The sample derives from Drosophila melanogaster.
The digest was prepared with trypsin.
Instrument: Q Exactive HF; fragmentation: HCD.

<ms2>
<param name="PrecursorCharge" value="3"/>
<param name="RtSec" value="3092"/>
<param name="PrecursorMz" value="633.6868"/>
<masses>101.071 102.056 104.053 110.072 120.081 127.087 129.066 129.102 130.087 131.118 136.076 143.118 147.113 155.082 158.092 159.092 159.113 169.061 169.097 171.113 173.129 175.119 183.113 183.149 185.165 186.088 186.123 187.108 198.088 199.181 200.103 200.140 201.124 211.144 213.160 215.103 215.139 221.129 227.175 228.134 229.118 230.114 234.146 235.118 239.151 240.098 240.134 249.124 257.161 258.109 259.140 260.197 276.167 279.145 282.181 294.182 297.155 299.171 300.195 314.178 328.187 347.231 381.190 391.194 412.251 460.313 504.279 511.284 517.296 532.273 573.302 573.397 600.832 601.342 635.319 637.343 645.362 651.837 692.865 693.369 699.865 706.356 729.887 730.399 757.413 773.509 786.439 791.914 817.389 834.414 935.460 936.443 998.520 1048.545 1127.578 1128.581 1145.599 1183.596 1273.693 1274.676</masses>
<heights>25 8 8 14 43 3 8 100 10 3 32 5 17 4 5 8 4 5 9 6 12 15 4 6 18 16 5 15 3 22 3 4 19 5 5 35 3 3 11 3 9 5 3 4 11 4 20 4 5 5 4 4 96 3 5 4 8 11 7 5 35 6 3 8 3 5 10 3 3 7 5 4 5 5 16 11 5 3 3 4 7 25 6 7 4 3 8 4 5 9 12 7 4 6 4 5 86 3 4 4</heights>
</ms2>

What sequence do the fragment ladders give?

Given a precursor m/z of 633.6868 and a charge of 3+, the neutral mass equals 1898.039 Da.

For the y series, read from the C-terminus and start from water plus a proton (19.018):
y1 175.119: +156.101 = R
y2 276.167: +101.048 = T
y3 391.194: +115.027 = D
y4 504.279: +113.085 = L/I
y5 635.319: +131.040 = M
y6 706.356: +71.037 = A
y7 834.414: +128.058 = Q
y8 935.460: +101.046 = T
y9 1048.545: +113.085 = L/I
y10 1145.599: +97.054 = P
y11 1273.693: +128.094 = K
Difference between MH+ and the last y ion: 625.35 = an unresolved gap

The b ions, taken from the N-terminus, build up from a proton (1.007):
b2 215.103: +214.096 = tentatively D + V, order unknown
b3 328.187: +113.084 = L/I

Joining the ladders at b 328.187 and y 1273.693: 298.17 = an unresolved gap

Combined: [214.096]L[298.17]KPLTQAMLDTR. These steps give only the mass of each gap. L = Leu or Ile.

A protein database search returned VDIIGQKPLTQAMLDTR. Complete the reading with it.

The gap of 214.096 is VD, calculated 214.095.
The gap of 298.17 is IGQ, calculated 298.164.
The whole peptide comes to 1898.030 Da, against 1898.039 measured.

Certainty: 99%
Fragment assignments: 175.119: y1 | 276.167: y2 | 391.194: y3 | 504.279: y4 | 635.319: y5 | 706.356: y6 | 834.414: y7 | 935.460: y8 | 1048.545: y9 | 1145.599: y10 | 573.302: y10(2+) | 1273.693: y11 | 729.887: y13(2+) | 786.439: y14(2+) | 215.103: b2 | 328.187: b3 | 158.092: y1-NH3 | 259.140: y2-NH3 | 817.389: y7-NH3 | 1127.578: y10-H2O | 1128.581: y10-NH3 | 692.865: y12-NH3(2+) | 187.108: a2 | 300.195: a3 | 143.118: internal-IG-CO | 171.113: internal-IG | 183.149: internal-PL-CO | 186.088: internal-GQ | 199.181: internal-II-CO | 200.103: internal-QA | 201.124: internal-DI-CO | 211.144: internal-PL | 215.139: internal-LT | 227.175: internal-II | 229.118: internal-DI | 230.114: internal-TQ | 257.161: internal-QK | 299.171: internal-IGQ | 511.284: internal-PLTQA | 101.071: imm(Q) | 104.053: imm(M) | 693.369: y12-NH3(2+) isotope